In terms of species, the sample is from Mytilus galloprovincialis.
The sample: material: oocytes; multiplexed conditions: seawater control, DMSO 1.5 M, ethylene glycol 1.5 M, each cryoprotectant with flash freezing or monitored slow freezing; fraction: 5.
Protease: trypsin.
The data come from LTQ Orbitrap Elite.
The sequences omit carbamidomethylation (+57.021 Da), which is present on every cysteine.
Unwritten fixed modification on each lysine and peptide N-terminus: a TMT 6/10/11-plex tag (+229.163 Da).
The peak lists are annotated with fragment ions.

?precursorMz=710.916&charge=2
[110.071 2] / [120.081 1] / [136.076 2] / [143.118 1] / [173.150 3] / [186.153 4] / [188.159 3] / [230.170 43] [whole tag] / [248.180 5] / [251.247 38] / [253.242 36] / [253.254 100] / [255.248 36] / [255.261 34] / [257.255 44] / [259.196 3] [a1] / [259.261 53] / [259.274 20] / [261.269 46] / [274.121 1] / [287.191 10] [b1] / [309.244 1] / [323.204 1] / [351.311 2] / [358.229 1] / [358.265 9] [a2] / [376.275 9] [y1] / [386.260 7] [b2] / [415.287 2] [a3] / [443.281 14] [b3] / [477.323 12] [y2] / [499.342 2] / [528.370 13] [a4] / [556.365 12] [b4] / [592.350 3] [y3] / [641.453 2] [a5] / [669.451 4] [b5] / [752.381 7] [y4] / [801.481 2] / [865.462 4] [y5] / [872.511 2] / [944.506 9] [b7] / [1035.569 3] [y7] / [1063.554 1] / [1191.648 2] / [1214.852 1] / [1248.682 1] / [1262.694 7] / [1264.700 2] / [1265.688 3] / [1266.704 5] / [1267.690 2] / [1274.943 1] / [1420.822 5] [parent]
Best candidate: GVGLLCDTK - confident
PTMs: only the fixed ones
Calculated mass: 1419.8161 Da
Backbone bonds with an ion: 8 of 8
Species: Mytilus galloprovincialis
Neutral mass: 1419.817 Da